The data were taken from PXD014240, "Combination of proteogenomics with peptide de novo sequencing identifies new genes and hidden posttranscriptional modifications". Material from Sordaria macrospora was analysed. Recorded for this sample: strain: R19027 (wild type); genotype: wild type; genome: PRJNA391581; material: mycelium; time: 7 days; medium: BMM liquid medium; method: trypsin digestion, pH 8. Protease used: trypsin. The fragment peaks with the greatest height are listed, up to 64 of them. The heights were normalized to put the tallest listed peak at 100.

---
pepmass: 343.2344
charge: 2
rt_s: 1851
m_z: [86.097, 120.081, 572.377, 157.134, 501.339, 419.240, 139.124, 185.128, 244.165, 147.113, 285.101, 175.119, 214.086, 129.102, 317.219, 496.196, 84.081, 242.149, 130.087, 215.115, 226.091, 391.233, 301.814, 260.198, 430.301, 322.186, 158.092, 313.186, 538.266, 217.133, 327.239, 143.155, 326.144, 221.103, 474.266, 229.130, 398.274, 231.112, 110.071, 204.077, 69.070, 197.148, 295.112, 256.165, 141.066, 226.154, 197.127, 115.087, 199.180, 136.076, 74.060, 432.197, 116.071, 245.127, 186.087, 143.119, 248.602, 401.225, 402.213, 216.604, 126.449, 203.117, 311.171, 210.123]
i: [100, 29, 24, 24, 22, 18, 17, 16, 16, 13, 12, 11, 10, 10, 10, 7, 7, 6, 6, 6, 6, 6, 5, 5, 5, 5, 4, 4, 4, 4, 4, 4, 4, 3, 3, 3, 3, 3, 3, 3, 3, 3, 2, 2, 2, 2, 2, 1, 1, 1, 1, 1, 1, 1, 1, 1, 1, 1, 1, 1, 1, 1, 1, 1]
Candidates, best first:
1. LAALGLK - low
2. IAALGLK - low
3. IAALGIK - very low
Precursor neutral mass: 684.454 Da
Matched peaks (best match): 84.081 -> immonium K-NH3 | 86.097 -> immonium L/I | 129.102 -> y1-H2O | 130.087 -> y1-NH3 | 147.113 -> y1 | 157.134 -> a2 | 185.128 -> b2 | 242.149 -> int ALG | 256.165 -> b3 | 260.198 -> y2 | 313.186 -> int AALG | 317.219 -> y3 | 430.301 -> y4 | 501.339 -> y5 | 572.377 -> y6